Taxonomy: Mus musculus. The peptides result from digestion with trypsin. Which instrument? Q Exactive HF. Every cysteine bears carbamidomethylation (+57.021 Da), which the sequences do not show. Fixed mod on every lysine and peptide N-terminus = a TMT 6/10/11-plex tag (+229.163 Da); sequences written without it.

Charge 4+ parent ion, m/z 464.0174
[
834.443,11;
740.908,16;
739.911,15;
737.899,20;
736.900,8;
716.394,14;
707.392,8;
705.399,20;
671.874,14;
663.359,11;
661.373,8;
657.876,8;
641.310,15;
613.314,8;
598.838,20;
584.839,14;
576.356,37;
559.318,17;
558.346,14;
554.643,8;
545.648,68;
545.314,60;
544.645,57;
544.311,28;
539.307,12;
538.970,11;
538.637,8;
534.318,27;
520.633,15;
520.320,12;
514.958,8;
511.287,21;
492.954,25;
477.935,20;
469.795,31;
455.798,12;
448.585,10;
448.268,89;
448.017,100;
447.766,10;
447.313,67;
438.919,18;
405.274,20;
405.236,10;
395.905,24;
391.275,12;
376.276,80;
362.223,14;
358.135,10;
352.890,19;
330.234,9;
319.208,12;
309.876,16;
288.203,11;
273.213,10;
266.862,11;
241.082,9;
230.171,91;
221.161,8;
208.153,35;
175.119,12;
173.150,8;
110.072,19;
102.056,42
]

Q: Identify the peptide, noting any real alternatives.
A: M[Oxidation]RKEEEEAK (prob. 99%)

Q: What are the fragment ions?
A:
448.017  precursor-CH4SO++++
230.171  intact tag
448.268  precursor-CH4SO++++ 13C
376.276  y1
447.313  y2
102.056  E immonium
576.356  y3
492.954  y8+++
705.399  y4
558.346  y3-H2O
834.443  y5

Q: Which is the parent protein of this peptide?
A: Troponin T, slow skeletal muscle (Tnnt1, O88346), residues 133 to 141.

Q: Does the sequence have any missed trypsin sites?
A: After R2 and K3; 2 in total.